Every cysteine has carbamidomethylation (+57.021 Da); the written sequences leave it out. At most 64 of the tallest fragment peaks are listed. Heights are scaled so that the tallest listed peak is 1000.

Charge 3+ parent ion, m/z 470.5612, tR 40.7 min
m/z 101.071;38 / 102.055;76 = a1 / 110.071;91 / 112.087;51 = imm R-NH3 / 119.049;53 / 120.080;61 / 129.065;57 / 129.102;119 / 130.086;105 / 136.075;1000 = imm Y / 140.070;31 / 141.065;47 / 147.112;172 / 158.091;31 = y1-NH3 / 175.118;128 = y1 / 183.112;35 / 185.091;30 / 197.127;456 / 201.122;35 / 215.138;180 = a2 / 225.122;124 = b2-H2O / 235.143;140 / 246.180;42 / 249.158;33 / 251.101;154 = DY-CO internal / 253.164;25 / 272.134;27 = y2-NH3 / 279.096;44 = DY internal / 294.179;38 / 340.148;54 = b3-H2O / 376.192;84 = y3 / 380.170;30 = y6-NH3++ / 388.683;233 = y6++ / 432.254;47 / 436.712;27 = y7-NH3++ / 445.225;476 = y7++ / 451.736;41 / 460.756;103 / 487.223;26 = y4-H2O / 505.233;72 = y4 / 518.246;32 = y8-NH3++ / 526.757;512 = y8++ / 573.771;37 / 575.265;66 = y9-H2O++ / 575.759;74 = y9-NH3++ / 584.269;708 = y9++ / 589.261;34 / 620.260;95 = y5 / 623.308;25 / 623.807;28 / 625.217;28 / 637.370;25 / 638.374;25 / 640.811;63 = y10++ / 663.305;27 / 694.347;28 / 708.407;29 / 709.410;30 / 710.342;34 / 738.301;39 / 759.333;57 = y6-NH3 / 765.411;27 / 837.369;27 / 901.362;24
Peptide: ELDYIRDESNR [near certain, 99%]
Modified residues: none
Molecular formula: C58H92N18O23
Matched intensity: 66%
Bond coverage: 9 of 10
Protein: Periplakin (PPL, A0A671V0I1)
Location: 1559-1569
Residues the ladder does not order: S9-N10

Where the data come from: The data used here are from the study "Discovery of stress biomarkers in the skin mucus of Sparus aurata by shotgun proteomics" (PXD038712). Species of origin: Sparus aurata. Sample conditions: material: skin mucus; treatment: hypoxia. Proteolysis was carried out with trypsin. Data acquired on Q Exactive.